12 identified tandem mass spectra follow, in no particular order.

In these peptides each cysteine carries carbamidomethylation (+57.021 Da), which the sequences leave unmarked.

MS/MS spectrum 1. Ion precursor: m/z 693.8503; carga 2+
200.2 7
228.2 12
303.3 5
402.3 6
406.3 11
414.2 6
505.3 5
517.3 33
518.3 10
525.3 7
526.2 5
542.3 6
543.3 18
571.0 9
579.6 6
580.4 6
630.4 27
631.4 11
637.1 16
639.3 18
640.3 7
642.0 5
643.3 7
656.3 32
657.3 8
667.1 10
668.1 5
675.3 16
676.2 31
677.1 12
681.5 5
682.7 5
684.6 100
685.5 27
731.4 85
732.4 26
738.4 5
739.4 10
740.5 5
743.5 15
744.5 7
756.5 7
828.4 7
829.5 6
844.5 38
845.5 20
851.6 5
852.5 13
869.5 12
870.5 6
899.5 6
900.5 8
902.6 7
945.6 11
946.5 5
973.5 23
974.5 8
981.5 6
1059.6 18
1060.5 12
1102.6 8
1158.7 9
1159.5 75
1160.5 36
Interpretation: NIGEELPEVGMAK
Confidence in the match: very strong, 99%
Not ruled out: none
Theoretical neutral mass: 1385.6861 Da
Cleavages seen: 8 of 12
From protein: LIM domain and actin-binding protein 1 (CGI_10012729, K1QT91)
Peak labels:
precursor-H2O++ 684.6
y7 731.4
y11 1159.5
y8 844.5
y11 M+1 1160.5
b6 656.3
y7 M+1 732.4
y9 973.5
y8 M+1 845.5
b6-NH3 639.3
b5 543.3
y12++ 637.1
b2 228.2
y4 406.3
b6 M+1 657.3
y10 1102.6
y9 M+1 974.5
b6-NH3 M+1 640.3
b5-H2O 525.3
b9 981.5
b4 414.2
y11++ 580.4
y5 505.3

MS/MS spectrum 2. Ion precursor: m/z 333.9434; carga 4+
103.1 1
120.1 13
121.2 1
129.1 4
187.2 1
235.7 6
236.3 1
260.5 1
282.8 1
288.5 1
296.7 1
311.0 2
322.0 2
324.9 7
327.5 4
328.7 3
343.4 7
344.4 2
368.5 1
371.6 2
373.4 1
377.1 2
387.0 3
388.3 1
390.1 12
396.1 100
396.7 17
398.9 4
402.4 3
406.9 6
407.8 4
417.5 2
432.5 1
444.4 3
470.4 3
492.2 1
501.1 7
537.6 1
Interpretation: FGKGEESKPLLK
Confidence in the match: very strong, 99%
Not ruled out: none
Theoretical neutral mass: 1331.7449 Da
Cleavages seen: 4 of 11
Peak labels:
y11+++ 396.1
immonium F 120.1
b4 390.1
b6++ 324.9
y6++ 343.4
y4++ 235.7
y1-H2O 129.1
y4 470.4

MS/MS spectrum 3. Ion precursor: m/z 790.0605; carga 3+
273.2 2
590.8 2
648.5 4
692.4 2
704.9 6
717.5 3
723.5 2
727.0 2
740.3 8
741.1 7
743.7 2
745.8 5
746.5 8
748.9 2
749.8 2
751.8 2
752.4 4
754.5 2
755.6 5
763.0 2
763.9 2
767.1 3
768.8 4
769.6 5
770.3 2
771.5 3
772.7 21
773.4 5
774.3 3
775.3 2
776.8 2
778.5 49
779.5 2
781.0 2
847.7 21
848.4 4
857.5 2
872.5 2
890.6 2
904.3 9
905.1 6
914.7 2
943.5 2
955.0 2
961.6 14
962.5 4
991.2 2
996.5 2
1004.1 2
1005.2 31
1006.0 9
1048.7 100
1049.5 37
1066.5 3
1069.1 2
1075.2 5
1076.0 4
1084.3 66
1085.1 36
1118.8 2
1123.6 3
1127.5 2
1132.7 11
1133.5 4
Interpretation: NSASSDLLTAIDDMIEKEFIR
Confidence in the match: very strong, 99%
Not ruled out: none
Theoretical neutral mass: 2367.1628 Da
Cleavages seen: 9 of 20
From protein: Aminoacyl-transfer RNA synthetases class-II family profile domain-containing protein (A0A8W8LBJ9)
Peak labels:
y18++ 1048.7
y19++ 1084.3
y17++ 1005.2
y14++ 847.7
y16++ 961.6
y15++ 904.3
y12++ 740.3
y11++ 704.9
y10++ 648.5

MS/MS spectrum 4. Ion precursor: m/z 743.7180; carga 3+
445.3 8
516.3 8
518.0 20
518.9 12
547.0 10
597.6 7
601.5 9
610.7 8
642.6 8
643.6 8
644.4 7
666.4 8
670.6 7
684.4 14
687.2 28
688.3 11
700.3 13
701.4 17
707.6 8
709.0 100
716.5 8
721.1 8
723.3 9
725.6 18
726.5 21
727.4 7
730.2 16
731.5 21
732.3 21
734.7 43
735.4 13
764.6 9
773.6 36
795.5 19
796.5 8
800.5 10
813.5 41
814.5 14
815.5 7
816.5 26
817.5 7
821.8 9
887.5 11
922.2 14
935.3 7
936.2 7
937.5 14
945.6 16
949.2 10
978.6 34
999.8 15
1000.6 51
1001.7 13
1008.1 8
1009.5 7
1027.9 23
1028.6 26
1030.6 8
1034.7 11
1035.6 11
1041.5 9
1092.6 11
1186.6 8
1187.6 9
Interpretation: LTVADALEPVQFEDGQEIVR
Confidence in the match: very strong, 99%
Not ruled out: none
Theoretical neutral mass: 2228.1325 Da
Cleavages seen: 11 of 19
Peak labels:
y12++ 709.0
b8 813.5
y13++ 773.6
b18++ 978.6
y7 816.5
b8-H2O 795.5
y6 701.4
y8 945.6
b8 M+1 814.5
b7 684.4
b17++ 922.2
y9 1092.6
y9++ 547.0
b13++ 707.6
b8-H2O M+1 796.5
y18++ 1008.1
b7-H2O 666.4
y4 516.3
y7 M+1 817.5
b10 1009.5

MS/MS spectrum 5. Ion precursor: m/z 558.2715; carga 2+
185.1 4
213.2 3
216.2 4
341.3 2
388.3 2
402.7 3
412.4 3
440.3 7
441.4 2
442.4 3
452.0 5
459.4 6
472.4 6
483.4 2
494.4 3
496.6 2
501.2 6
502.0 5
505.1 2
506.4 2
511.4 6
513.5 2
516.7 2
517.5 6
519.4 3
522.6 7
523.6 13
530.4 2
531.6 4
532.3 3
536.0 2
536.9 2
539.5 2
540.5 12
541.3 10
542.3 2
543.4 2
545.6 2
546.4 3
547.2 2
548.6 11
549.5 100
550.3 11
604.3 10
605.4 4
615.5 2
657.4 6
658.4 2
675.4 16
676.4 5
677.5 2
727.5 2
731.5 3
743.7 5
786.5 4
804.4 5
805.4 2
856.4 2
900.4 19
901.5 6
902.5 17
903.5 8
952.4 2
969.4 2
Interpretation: NTNEYYALK
Confidence in the match: very strong, 99%
Not ruled out: none
Theoretical neutral mass: 1114.5295 Da
Cleavages seen: 6 of 8
Peak labels:
precursor-H2O++ 549.5
y7 900.4
b5-H2O 604.3
y7 M+1 901.5
y5 657.4
b2 216.2
y6 786.5
y4 494.4
b7 856.4
b8-NH3 952.4
y5 M+1 658.4
b8 969.4

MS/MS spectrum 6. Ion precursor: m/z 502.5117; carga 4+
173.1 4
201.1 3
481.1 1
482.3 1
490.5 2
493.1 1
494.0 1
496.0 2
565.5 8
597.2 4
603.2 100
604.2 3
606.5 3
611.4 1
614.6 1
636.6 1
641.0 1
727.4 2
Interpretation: SLLNKTEEEEKTDVPFK
Confidence in the match: strong, 90%
Not ruled out: none
Theoretical neutral mass: 2006.0208 Da
Cleavages seen: 2 of 16
From protein: Small ribosomal subunit protein mS40 (A0A8W8KU82)
Peak labels:
y15+++ 603.2
y14+++ 565.5
y15-H2O+++ 597.2
a2 173.1
b2 201.1

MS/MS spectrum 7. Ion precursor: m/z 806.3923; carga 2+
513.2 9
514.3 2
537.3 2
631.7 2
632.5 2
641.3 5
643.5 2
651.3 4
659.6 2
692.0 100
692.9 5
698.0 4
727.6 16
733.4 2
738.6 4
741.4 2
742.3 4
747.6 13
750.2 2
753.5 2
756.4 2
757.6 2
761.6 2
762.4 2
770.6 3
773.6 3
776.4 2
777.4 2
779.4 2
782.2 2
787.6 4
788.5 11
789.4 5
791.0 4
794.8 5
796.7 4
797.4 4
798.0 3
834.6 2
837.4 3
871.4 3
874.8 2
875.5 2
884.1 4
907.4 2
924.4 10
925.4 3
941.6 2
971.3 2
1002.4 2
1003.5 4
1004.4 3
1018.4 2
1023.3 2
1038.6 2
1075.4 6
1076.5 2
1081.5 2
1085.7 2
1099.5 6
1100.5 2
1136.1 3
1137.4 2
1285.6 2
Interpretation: ASAPPLGFDDQPGPSR
Confidence in the match: very strong, 99%
Not ruled out: none
Theoretical neutral mass: 1610.7689 Da
Cleavages seen: 8 of 15
Peak labels:
y13++ 692.0
y14++ 727.6
y5 513.2
b11 1099.5
y10 1075.4
y6 641.3
precursor-H2O++ 797.4
y8 871.4
y9 1018.4
y12 1285.6
b8 741.4
y5 M+1 514.3
y10 M+1 1076.5
b6 537.3
b11 M+1 1100.5

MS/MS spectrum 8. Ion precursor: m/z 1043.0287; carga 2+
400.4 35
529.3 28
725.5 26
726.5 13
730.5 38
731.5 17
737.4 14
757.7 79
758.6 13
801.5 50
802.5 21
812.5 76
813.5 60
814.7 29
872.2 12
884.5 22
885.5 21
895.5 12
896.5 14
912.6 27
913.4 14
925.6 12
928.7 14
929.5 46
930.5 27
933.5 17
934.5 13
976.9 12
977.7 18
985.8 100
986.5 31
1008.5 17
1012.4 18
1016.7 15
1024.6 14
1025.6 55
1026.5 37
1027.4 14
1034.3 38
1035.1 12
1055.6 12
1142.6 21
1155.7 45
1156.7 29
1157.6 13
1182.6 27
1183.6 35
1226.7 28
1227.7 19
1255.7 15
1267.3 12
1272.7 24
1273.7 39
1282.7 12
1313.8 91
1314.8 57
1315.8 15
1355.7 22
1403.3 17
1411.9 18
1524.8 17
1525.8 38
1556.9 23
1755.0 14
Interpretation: DNLNDSISAILQASQDKPR
Confidence in the match: very strong, 99%
Not ruled out: none
Theoretical neutral mass: 2084.0498 Da
Cleavages seen: 11 of 18
Peak labels:
y18++ 985.8
y12 1313.8
y14++ 757.7
y12 M+1 1314.8
b10-H2O or y9-NH3 1025.6
y7 801.5
y8 929.5
y10 1155.7
precursor-H2O++ 1034.3
y6 730.5
y3 400.4
y11 1226.7
b9 930.5
y8-NH3 or b9-H2O 912.6
b13 1355.7
y7 M+1 802.5
y11 M+1 1227.7
y6 M+1 731.5
y17++ 928.7
y9-H2O 1024.6
y16++ 872.2

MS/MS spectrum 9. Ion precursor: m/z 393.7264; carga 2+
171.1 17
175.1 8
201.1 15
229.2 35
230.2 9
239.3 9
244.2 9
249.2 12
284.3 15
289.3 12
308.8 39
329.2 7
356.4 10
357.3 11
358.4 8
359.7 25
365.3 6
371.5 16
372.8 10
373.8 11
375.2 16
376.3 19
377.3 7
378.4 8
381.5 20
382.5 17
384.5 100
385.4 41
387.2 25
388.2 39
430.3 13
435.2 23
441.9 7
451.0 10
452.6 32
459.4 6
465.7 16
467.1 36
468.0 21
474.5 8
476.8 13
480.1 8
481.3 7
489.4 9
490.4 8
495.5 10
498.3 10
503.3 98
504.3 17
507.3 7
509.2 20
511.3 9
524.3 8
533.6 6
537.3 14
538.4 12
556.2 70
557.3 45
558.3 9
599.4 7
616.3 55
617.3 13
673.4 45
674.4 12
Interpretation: LGIDVNR
Confidence in the match: very strong, 99%
Not ruled out: none
Theoretical neutral mass: 785.4396 Da
Cleavages seen: 6 of 6
Peak labels:
precursor-H2O++ 384.5
y4 503.3
y5 616.3
y6 673.4
y3 388.2
y5++ 308.8
y4 M+1 504.3
b2 171.1
b3 284.3
y5 M+1 617.3
y2 289.3
y6 M+1 674.4
b5 498.3
y1 175.1
y5-NH3 599.4

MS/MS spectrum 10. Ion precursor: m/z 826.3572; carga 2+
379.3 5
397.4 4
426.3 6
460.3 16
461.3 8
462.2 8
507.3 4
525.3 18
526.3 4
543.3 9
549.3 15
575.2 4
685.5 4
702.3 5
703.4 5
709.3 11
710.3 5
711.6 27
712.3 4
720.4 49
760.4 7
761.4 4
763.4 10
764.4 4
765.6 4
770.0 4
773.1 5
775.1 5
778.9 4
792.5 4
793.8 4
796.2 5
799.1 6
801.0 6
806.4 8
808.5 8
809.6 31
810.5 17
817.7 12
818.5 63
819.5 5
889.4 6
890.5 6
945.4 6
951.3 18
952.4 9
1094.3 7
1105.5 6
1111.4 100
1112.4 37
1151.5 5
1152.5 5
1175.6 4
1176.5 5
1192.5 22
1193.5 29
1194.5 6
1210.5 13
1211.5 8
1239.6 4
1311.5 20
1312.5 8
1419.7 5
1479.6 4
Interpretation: NQEEFDEGKDPESK
Confidence in the match: strong, 90%
Not ruled out: none
Theoretical neutral mass: 1650.7009 Da
Cleavages seen: 5 of 13
Peak labels:
b10 1192.5
y4 460.3
b6 763.4
y7 760.4
y8 889.4
y10 1151.5
b10-NH3 1175.6
y5 575.2
y6-H2O 685.5
b6 M+1 764.4
y7 M+1 761.4

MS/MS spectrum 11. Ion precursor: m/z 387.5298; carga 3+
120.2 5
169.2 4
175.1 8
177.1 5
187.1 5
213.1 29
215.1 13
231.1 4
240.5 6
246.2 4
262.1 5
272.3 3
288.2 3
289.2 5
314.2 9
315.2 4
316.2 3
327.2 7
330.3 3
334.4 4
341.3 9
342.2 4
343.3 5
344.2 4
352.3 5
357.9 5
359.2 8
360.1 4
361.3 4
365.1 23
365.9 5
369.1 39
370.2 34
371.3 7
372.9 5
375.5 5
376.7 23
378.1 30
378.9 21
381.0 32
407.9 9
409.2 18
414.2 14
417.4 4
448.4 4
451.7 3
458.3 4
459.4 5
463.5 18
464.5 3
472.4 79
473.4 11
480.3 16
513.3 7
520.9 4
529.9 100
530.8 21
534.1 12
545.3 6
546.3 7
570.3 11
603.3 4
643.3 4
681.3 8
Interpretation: VAEYAFAYAR
Confidence in the match: strong, 90%
Not ruled out: none
Theoretical neutral mass: 1159.5662 Da
Cleavages seen: 5 of 9
Peak labels:
b7++ 376.7
y3 409.2
y4 480.3
b5 534.1
y5++ 314.2
b6++ 341.3
y1 175.1
b6 681.3
y2 246.2

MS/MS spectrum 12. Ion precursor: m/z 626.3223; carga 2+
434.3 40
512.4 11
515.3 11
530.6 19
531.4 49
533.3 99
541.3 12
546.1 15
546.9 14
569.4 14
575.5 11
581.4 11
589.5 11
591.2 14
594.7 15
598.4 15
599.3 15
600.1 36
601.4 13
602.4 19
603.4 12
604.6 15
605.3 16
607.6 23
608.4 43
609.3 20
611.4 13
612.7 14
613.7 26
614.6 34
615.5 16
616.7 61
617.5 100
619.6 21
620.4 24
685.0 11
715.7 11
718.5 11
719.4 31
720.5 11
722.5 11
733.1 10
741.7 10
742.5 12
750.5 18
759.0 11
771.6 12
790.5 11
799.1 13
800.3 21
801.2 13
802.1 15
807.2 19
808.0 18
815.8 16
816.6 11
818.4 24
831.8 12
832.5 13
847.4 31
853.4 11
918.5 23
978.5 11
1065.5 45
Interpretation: SVFAQVWGTEK
Confidence in the match: very strong, 99%
Not ruled out: none
Theoretical neutral mass: 1250.6295 Da
Cleavages seen: 6 of 10
Peak labels:
precursor-H2O++ 617.5
b5 533.3
y9 1065.5
y4 434.3
y7 847.4
y6 719.4
y5 620.4
b7 818.4
y8 918.5
y5-H2O 602.4
b5-H2O 515.3
y6 M+1 720.5

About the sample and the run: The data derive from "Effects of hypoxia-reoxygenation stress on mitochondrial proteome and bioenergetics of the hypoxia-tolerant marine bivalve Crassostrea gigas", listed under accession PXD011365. Source species: Magallana gigas. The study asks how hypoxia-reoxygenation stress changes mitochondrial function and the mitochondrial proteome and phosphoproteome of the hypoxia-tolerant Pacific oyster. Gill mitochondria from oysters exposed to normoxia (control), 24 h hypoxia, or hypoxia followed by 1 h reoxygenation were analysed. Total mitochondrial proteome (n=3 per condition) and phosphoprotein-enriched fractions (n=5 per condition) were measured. Digestion: trypsin. Expect fragment mass errors of up to 0.5 m/z.